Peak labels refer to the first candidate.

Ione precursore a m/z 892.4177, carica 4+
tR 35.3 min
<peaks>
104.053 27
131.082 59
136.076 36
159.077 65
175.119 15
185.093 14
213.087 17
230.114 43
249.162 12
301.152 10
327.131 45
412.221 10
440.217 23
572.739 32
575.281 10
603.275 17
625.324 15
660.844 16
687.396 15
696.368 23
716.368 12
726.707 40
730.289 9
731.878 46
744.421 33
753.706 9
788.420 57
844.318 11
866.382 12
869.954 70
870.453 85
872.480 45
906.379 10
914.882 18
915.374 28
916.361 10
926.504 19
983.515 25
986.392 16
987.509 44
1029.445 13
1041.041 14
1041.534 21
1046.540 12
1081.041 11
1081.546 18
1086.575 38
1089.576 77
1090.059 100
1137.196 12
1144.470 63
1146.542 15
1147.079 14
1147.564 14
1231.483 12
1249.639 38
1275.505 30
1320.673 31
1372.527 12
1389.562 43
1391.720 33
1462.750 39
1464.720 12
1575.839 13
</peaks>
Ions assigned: 104.053 (imm(M)), 131.082 (a2), 136.076 (imm(Y)), 159.077 (b2), 175.119 (y1), 185.093 (PD-CO internal), 213.087 (PD internal), 230.114 (b3), 301.152 (b4), 327.131 (NPD internal), 440.217 (PDNL internal), 572.739 (b11 2+), 625.324 (y10 2+), 660.844 (y11 2+), 687.396 (y5), 696.368 (y12 2+), 716.368 (PDNLYI internal), 726.707 (y19 3+), 731.878 (y13 2+), 744.421 (y6), 788.420 (y14 2+), 866.382 (b9), 869.954 (y15 2+), 870.453 (y15 2+ iso1), 872.480 (y7), 906.379 (b17-NH3 2+), 914.882 (b17 2+), 926.504 (y16 2+), 983.515 (y17 2+), 987.509 (y8), 1029.445 (b10), 1041.041 (y18 2+), 1041.534 (y18 2+ iso1), 1081.041 (y19-NH3 2+), 1081.546 (y19-NH3 2+ iso1), 1086.575 (y9), 1144.470 (b11), 1249.639 (y10), 1275.505 (b12), 1320.673 (y11), 1372.527 (b13-NH3), 1389.562 (b13), 1391.720 (y12), 1462.750 (y13), 1575.839 (y14)
Best match: SAAANAEHNYDMNPDNLYIAAAYVDQGPTWKR, 0.99
Mods: none
Calculated mass: 3565.6321 Da
Precursor error: +2.7 ppm
Intensity explained: 78%
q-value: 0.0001
Observed mass: 3565.642 Da

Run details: Taxon: Desulfofundulus sp. TPOSR. The proteins were cleaved with trypsin. Acquisition details: instrument Orbitrap Exploris 480, fragmentation HCD.